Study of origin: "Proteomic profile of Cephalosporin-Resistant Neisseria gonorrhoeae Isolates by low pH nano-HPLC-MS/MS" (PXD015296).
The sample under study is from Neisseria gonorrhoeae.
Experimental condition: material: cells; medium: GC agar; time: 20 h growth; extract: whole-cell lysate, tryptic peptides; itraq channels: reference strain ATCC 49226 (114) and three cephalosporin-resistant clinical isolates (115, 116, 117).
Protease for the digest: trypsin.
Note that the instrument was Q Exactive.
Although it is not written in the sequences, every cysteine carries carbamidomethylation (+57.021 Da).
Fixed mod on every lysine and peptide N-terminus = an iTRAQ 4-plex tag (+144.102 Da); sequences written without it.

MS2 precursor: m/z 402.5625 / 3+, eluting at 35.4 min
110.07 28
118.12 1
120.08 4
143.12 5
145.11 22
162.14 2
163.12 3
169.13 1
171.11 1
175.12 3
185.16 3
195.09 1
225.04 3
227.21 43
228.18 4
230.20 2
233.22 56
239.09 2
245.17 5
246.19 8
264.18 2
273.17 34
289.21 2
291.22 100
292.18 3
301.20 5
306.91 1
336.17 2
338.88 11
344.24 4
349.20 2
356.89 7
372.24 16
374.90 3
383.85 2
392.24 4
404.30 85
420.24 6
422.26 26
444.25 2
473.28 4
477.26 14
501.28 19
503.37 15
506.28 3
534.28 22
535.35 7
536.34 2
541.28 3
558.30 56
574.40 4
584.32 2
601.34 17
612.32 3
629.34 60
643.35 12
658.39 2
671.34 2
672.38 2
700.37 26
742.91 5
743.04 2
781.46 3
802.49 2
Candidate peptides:
#1 FGAGGHLMK [0.99]
Molecular formula: C49[13C]6H88N14[15N]2O12S
Measured neutral mass: 1204.666 Da
Peaks accounted for: 291.22 -> y1+; 422.26 -> y2+; 292.18 -> b1+; 349.20 -> b2+; 420.24 -> b3+; 477.26 -> b4+; 534.28 -> b5+; 671.34 -> b6+; 336.17 -> b6++; 264.18 -> a1+; 392.24 -> a3+; 506.28 -> a5+; 643.35 -> a6+; 110.07 -> immonium H; 120.08 -> immonium F; 145.11 -> tag ion
Probable second peptide in the scan: QVEGAAVLK (3+), giving 372.24 -> b2+; 404.30 -> y2+; 501.28 -> b3+; 503.37 -> y3+; 558.30 -> b4+; 574.40 -> y4+; 629.34 -> b5+; 700.37 -> b6+